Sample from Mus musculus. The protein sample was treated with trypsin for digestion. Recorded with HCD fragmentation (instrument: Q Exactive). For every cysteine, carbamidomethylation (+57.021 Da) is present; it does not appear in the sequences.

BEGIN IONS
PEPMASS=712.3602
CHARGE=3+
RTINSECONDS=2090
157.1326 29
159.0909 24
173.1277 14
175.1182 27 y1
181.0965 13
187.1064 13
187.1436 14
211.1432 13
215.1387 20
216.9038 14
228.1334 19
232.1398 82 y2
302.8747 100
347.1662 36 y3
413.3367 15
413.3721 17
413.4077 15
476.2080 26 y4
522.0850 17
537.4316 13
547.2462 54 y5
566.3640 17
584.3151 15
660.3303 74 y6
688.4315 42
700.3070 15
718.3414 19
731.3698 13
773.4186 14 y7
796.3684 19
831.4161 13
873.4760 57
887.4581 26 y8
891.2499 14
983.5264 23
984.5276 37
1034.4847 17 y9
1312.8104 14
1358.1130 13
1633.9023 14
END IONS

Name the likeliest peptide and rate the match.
{"EKFSPLTANLM(+15.99)NLLAEN(+0.98)GR": "98%"}